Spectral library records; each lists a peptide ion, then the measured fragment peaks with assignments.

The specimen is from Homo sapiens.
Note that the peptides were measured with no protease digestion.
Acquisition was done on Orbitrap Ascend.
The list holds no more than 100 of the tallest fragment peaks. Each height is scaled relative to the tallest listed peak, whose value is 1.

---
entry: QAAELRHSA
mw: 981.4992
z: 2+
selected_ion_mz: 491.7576
mz: [110.071, 129.103, 141.103, 154.098, 155.082, 169.097, 172.108, 177.087, 182.083, 182.093, 200.103, 229.101, 240.135, 252.134, 282.128, 300.138, 314.147, 324.191, 342.184, 361.187, 368.696, 371.172, 372.699, 381.207, 381.704, 394.712, 395.206, 401.204, 410.707, 438.225, 438.722, 467.223, 467.749, 470.247, 473.299, 473.745, 476.228, 483.246, 583.334, 612.322, 652.339, 675.371, 683.358, 694.370, 712.375, 723.352, 754.397, 778.415, 780.420, 783.412, 789.403, 806.412, 820.408, 833.439, 848.428, 851.449, 854.450, 893.445, 911.455, 947.472, 964.494, 982.490]
intensity: [0.03, 0.01, 0.02, 0.01, 0.02, 0.02, 0.02, 0.03, 0.01, 0.02, 0.01, 0.02, 0.02, 0.01, 0.01, 0.05, 0.02, 0.02, 0.01, 0.02, 0.01, 0.02, 0.02, 0.02, 0.03, 0.01, 0.01, 0.03, 0.02, 0.02, 0.03, 0.02, 0.02, 0.01, 0.01, 0.01, 0.02, 0.11, 0.05, 0.07, 0.01, 0.09, 0.14, 0.01, 0.03, 0.01, 0.34, 0.04, 0.04, 0.13, 0.01, 0.09, 0.01, 0.11, 0.02, 1.00, 0.03, 0.09, 0.04, 0.07, 0.60, 0.66]
ann: ["imm. H", null, null, null, null, null, "a2", "y2", null, "b2-H2O", "b2", null, null, null, null, null, "y3", null, null, null, null, null, null, null, null, "b7-H2O 2+", "b7-NH3 2+", null, null, "b8-H2O 2+", "b8-NH3 2+", null, null, "y4", null, null, null, "p-NH3 2+", "y5", null, "b6-NH3", null, null, "y6-H2O", "y6", null, null, null, null, "y7", "b7-NH3", null, null, null, null, null, "y8", null, null, null, null, null]
Match confidence: very high, 99%

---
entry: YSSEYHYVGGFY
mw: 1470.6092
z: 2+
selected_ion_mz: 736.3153
mz: [110.071, 111.044, 119.049, 120.081, 125.060, 129.102, 131.071, 132.102, 133.086, 136.076, 147.044, 155.070, 157.134, 159.092, 165.055, 166.087, 173.081, 175.087, 175.096, 177.103, 177.113, 178.087, 182.081, 184.074, 188.071, 199.097, 223.108, 233.166, 235.145, 239.150, 243.123, 249.160, 251.103, 261.135, 273.112, 273.135, 277.119, 283.175, 287.150, 301.130, 305.161, 329.150, 331.176, 332.083, 333.193, 349.187, 375.200, 393.208, 409.188, 419.228, 425.181, 426.288, 428.261, 464.191, 465.176, 494.236, 517.204, 528.332, 529.225, 534.250, 540.353, 545.565, 545.825, 604.236, 605.222, 607.321, 631.357, 631.780, 652.278, 654.802, 660.267, 680.269, 708.369, 719.408, 739.308, 761.327, 767.304, 779.340, 836.358, 842.390, 866.373, 893.374, 902.368, 930.359, 972.385, 980.417, 1001.437, 1012.446, 1029.430, 1040.453, 1086.453, 1115.472, 1135.479, 1143.477, 1221.533, 1262.556, 1290.546, 1306.669, 1308.558, 1361.019]
intensity: [0.11, 0.06, 0.10, 0.78, 0.08, 0.14, 0.07, 0.03, 0.50, 1.00, 0.05, 0.21, 0.06, 0.07, 0.26, 0.04, 0.07, 0.04, 0.05, 0.07, 0.14, 0.08, 0.40, 0.04, 0.13, 0.07, 0.20, 0.03, 0.04, 0.04, 0.11, 0.06, 0.06, 0.05, 0.07, 0.03, 0.03, 0.05, 0.12, 0.06, 0.05, 0.15, 0.05, 0.04, 0.04, 0.06, 0.05, 0.06, 0.15, 0.04, 0.03, 0.04, 0.03, 0.05, 0.04, 0.11, 0.04, 0.05, 0.06, 0.03, 0.06, 0.04, 0.04, 0.06, 0.05, 0.14, 0.06, 0.15, 0.05, 0.05, 0.05, 0.10, 0.05, 0.44, 0.11, 0.04, 0.21, 0.08, 0.06, 0.05, 0.07, 0.08, 0.07, 0.30, 0.06, 0.06, 0.07, 0.07, 0.33, 0.07, 0.10, 0.05, 0.06, 0.41, 0.31, 0.17, 0.44, 0.06, 0.29, 0.07]
ann: ["imm. H", null, null, "imm. F", null, null, null, null, null, "imm. Y", null, null, null, null, null, null, null, null, null, null, null, null, "y1", null, null, null, "a2", null, null, null, null, null, "b2", null, null, "YH-CO internal", null, null, null, "YH internal", null, "y2", null, null, null, null, null, null, null, null, "y4-H2O", null, null, "YHY internal", null, null, "SEYH internal", null, null, null, null, null, null, null, null, null, null, null, null, null, null, null, null, null, "a6", null, "b6", null, null, "y7", null, null, "a7", "b7", null, null, "a8", null, "b8", null, "b9", null, null, "b10", "y10", "a11", "b11", null, "y11", null]
Match confidence: very high, 99%